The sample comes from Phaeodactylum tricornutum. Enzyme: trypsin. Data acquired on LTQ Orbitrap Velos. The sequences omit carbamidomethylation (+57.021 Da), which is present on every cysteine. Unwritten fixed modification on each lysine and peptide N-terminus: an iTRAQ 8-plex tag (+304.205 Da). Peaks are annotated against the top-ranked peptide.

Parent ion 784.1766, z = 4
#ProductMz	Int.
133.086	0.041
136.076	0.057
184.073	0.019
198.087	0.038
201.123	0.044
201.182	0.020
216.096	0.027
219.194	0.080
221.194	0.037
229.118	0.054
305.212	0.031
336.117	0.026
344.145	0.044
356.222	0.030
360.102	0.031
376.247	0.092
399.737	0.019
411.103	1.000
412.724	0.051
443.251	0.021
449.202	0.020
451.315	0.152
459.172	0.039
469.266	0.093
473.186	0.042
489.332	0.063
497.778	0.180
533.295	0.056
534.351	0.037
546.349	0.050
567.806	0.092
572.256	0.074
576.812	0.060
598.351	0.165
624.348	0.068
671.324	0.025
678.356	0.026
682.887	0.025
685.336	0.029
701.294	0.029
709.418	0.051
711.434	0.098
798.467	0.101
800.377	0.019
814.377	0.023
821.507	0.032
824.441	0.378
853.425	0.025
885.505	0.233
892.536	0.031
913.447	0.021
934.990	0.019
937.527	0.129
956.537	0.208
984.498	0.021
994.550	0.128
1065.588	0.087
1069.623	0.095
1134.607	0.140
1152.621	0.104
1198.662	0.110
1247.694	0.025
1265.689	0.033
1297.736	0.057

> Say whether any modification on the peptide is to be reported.
Yes, the peptide has oxidation on M23.

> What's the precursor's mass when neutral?
M = (m/z − 1.00728) × 4 = 3132.677 Da.

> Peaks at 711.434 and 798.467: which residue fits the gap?
It works out to 87.033, which fits serine (S) (residue mass 87.032).

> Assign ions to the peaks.
451.315 y1 +K, 598.351 y2 +M[Oxidation], 711.434 y3 +L, 356.222 y3++, 798.467 y4 +S, 399.737 y4++, 885.505 y5 +S, 443.251 y5++, 956.537 y6 +A, 1069.623 y7 +L, 1198.662 y8 +E, 1297.736 y9 +V, 934.990 y14++, 376.247 b1 +A, 489.332 b2 +L, 546.349 b3 +G, 709.418 b4 +Y, 824.441 b5 +D, 937.527 b6 +I, 994.550 b7 +G, 1065.588 b8 +A, 1152.621 b9 +S, 1265.689 b10 +L, 534.351 y2-CH4SO, 892.536 y6-CH4SO, 1134.607 b9-H2O, 1247.694 b10-H2O, 198.087 internal-GAS-H2O, 201.123 internal-SL, 216.096 internal-GAS, 229.118 internal-DI, 336.117 internal-GYD, 344.145 internal-VED, 360.102 internal-EDD, 449.202 internal-LGYD, 459.172 internal-VEDD, 473.186 internal-EDDI, 136.076 imm Y, 305.212 tag ion

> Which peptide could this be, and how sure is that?
* ALGYDIGASLVEDDIVELASSLM[Oxidation]K | firm, 99%

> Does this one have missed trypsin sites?
Missed sites: 0.

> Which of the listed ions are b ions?
b1, b2, b3, b4, b5, b6, b7, b8, b9 and b10.

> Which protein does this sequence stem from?
Phosphoglycerate kinase (PGK2, Q9LLY5), residues 280 to 303.

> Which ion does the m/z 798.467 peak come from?
That peak, m/z 798.467, is y4: the last 4 residues (SLMK), charge 1+.